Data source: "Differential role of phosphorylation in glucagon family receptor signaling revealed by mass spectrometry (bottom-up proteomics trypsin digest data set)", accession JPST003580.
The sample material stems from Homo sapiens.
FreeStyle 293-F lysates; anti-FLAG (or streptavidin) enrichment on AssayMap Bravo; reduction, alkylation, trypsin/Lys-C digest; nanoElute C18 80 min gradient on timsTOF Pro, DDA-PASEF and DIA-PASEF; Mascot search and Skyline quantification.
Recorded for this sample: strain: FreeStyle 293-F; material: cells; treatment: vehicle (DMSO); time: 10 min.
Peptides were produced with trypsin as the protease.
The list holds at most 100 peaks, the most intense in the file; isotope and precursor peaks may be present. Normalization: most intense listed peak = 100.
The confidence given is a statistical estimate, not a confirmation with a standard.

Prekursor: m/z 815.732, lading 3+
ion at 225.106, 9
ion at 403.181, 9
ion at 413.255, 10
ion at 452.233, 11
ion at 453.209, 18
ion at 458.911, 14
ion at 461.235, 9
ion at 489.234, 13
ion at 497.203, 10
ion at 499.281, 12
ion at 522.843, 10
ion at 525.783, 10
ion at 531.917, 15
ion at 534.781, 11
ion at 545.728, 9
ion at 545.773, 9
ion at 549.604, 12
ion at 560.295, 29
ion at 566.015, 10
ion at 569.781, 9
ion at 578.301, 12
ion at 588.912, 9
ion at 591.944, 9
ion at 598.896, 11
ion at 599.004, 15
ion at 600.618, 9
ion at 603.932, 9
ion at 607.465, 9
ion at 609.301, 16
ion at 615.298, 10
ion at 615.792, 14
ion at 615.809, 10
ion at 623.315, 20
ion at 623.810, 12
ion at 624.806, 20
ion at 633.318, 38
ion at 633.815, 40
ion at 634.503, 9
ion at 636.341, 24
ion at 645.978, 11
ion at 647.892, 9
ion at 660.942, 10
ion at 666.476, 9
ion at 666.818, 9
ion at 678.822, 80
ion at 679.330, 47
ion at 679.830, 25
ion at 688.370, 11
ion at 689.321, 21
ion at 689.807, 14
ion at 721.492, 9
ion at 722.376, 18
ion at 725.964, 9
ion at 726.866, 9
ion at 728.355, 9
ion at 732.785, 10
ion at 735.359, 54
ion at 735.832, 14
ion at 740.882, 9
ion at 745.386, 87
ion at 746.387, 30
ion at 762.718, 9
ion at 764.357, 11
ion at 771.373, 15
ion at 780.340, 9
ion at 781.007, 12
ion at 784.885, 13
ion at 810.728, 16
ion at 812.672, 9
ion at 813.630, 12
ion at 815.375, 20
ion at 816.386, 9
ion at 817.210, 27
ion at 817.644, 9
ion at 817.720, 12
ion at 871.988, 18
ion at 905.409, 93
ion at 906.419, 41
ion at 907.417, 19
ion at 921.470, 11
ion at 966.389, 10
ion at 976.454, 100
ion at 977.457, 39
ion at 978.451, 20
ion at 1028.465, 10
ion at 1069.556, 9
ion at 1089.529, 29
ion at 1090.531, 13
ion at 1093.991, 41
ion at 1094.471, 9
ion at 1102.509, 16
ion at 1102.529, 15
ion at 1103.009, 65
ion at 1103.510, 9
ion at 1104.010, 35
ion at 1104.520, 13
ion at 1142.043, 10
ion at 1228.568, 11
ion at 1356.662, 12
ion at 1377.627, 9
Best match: (cam)-ALSAVHSPTFC(cam)QLAC(cam)GQDGQLK
P(correct): 0.65
Not ruled out: anything else (0.35)
Observed mass: 2444.174 Da
Fragment assignments: 452.233 [b9-H2O^2] | 453.209 [y8^2] | 461.235 [b9^2] | 499.281 [b5] | 534.781 [b10^2] | 560.295 [y5] | 609.301 [y11^2] | 636.341 [b6] | 678.822 [b12^2] | 688.370 [y6] | 689.321 [y12^2] | 728.355 [y7-NH3] | 735.359 [b13^2] | 745.386 [y7] | 746.387 [y7 iso1] | 905.409 [y8] | 906.419 [y8 iso1] | 907.417 [y8 iso2] | 921.470 [b9] | 976.454 [y9] | 977.457 [y9 iso1] | 1089.529 [y10] | 1090.531 [y10 iso1] | 1093.991 [y20-NH3^2] | 1102.509 [y20^2] | 1228.568 [b11] | 1356.662 [b12] | 1377.627 [y12]